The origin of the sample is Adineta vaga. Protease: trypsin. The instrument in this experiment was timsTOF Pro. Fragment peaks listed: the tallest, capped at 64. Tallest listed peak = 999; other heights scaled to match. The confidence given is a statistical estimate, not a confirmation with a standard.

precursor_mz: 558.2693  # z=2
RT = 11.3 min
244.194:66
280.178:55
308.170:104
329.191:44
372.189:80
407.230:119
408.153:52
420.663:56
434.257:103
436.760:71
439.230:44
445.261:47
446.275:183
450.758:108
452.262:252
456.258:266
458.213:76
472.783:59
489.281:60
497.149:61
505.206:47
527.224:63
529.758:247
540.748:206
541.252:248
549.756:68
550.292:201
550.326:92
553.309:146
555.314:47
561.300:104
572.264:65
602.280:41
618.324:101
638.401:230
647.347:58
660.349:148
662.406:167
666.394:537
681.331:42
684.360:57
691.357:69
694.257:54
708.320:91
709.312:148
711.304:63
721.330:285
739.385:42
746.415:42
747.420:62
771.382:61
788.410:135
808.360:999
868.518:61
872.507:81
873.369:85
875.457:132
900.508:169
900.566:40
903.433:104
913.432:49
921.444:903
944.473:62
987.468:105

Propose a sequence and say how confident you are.
GHLSC(cam)DGLTR
Conf.: 99%

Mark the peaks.
mz,ion
808.360,y7+
921.444,y8+
721.330,y6+
529.758,y9++
446.275,y4+
308.170,b3+
561.300,y5+
903.433,y8-H2O+
549.756,parent-NH3++
280.178,a3+

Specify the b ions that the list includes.
b3.